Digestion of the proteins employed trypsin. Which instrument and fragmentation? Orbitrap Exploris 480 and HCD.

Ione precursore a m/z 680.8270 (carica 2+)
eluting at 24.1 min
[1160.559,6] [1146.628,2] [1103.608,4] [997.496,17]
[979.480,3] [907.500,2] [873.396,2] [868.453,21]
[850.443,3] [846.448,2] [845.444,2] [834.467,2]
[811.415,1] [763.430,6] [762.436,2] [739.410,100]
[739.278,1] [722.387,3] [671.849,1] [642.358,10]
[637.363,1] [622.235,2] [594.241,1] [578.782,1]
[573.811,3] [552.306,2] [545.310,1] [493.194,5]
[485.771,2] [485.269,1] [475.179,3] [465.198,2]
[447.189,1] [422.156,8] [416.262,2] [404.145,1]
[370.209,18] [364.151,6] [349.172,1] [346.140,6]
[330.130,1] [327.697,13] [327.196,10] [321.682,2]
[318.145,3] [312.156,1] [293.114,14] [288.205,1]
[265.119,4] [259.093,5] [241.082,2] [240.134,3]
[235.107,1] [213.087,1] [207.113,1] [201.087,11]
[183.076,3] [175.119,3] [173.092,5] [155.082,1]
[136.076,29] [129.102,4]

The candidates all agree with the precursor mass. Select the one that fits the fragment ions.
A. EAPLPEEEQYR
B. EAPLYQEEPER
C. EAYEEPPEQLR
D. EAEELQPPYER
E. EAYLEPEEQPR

It's C: EAYEEPPEQLR. Series b and y, matched ions: 3 for A, 3 for B, 15 for C, 4 for D and 5 for E.

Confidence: very strong
What each peak is: immonium Y 136.076 | a2 173.092 | y1 175.119 | b2-H2O 183.076 | b2 201.087 | int. AY-CO 207.113 | int. AY 235.107 | int. EE-H2O 241.082 | int. EE 259.093 | int. YE-CO 265.119 | y2 288.205 | int. YE 293.114 | y5++ 321.682 | b3-H2O 346.140 | b3 364.151 | y6++ 370.209 | int. YEE-H2O 404.145 | y3 416.262 | int. YEE 422.156 | a4 465.198 | b4-H2O 475.179 | b4 493.194 | y4 545.310 | a5 594.241 | b5 622.235 | y5 642.358 | y6-NH3 722.387 | y6 739.410 | y7-H2O 850.443 | y7 868.453 | y8-H2O 979.480 | y8 997.496 | y9 1160.559